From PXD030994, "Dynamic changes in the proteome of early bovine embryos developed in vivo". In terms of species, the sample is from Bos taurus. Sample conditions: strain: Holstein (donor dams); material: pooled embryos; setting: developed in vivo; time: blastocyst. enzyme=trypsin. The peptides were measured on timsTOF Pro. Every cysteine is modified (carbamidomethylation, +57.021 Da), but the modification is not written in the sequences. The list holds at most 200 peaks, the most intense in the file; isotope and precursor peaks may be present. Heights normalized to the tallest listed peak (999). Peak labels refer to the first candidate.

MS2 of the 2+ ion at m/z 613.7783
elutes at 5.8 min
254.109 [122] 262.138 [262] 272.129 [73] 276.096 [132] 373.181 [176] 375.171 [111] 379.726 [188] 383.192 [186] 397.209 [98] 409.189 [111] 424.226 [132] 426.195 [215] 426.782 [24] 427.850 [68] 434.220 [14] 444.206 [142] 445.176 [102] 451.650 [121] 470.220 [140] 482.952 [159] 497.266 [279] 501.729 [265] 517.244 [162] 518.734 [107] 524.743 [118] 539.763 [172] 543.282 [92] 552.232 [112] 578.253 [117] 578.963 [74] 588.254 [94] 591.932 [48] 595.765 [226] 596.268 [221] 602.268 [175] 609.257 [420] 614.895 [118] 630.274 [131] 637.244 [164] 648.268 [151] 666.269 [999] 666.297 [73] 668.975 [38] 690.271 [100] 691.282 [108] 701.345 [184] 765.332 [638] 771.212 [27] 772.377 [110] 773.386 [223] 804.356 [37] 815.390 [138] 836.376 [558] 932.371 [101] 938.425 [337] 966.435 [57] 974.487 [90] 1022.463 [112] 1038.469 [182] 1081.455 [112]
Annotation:
- y2 +DK, 262.138
- y5 +AM(ox)E, 609.257
- y6 +G, 666.269
- y7 +V, 765.332
- y10 +TTA, 1038.469
- b9, 836.376
- y6-H2O, 648.268
- y7-CH4SO, 701.345
- y8-CH4SO, 772.377
- b5-H2O, 444.206
Sequence: STTTAVGAM(ox)EDK [99%]
Calculated monoisotopic mass: 1225.5496 Da
Precursor error: -6.2 ppm
Share of listed intensity explained: 36%
Backbone bonds with an ion: 6 of 11
Protein: Testin (TES, Q2YDE9)
Position in protein: 214-225
Observed mass: 1225.542 Da
Order not fixed by the main ion series: S1-T2, T3-A5, A8-M9, D11-K12